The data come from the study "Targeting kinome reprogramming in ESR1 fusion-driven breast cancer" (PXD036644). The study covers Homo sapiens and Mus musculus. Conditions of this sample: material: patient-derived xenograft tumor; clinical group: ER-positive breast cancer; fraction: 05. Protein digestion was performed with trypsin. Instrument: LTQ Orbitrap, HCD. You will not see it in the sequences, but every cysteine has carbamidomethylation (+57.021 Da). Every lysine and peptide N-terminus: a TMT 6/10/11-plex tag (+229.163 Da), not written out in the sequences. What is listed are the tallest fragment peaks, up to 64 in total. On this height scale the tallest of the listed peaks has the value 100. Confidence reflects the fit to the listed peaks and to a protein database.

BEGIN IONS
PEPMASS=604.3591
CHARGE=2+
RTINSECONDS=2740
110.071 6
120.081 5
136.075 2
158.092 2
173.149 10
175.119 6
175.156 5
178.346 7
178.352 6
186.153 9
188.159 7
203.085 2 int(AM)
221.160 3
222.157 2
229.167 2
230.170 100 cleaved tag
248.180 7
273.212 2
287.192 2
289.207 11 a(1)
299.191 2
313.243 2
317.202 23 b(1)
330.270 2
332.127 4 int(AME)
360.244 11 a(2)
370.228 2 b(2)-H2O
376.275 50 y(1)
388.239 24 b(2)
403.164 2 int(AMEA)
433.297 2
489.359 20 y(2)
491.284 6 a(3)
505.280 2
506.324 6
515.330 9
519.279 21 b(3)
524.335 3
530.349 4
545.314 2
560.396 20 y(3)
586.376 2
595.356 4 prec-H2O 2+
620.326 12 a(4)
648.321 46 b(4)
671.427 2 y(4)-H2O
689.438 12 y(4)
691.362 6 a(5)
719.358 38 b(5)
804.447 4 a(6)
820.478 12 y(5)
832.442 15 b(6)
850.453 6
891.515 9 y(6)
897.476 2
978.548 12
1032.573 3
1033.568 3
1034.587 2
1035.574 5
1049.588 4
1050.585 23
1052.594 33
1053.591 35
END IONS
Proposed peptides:
1. SAMEALK (0.99)
Formula: C47[13C]8H96N10[15N]2O15S; Monoisotopic mass: 1206.7048 Da; Error: -0.9 ppm; Measured neutral mass: 1206.704 Da; Order taken from the database: none